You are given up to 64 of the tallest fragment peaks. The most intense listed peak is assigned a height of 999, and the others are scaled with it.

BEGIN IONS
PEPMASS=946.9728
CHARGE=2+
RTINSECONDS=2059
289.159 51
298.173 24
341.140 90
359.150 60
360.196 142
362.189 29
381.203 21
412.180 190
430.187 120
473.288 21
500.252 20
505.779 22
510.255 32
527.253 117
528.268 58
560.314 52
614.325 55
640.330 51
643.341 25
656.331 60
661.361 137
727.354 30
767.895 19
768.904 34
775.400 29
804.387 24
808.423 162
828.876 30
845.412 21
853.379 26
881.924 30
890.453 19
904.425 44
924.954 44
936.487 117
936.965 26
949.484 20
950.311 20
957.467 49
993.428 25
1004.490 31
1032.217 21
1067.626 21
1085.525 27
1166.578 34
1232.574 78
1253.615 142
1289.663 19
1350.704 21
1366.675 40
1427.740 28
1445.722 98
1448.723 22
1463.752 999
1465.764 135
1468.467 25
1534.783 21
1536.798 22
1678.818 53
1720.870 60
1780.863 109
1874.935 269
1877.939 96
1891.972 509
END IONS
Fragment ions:
  289.159 y2
  298.173 int PLS
  341.140 b4-H2O
  359.150 b4
  360.196 y3
  412.180 b5-H2O
  430.187 b5
  473.288 y4
  527.253 b6
  528.268 int PLSTE
  560.314 y5
  640.330 b7
  643.341 y6-H2O
  661.361 y6
  727.354 b8
  767.895 y14++
  808.423 y7
  881.924 y17-NH3++
  890.453 y17++
  936.487 y8
  957.467 b10
  1085.525 b11
  1166.578 y10
  1232.574 b12
  1253.615 y11
  1366.675 y12
  1445.722 y13-H2O
  1463.752 y13
  1534.783 y14
  1678.818 y16
Putative IDs:
- [+42.0106]-ATGSAPLSTEQFTSIANR	high, 99%
Modified residues: acetylation on the N-terminus; Calculated mass: 1891.9276 Da; Share of listed intensity explained: 61%; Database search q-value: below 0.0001; From protein: Dynein light chain (PDIGIT_LOCUS11806, A0A9W4XNR5); Precursor neutral mass: 1891.931 Da

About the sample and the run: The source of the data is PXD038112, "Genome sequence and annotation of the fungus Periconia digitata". This sample is of Periconia digitata origin. Recorded for this sample: strain: Y3 (CNCM I-4278); material: mycelium. Digestion: trypsin. Instrument used: timsTOF Pro.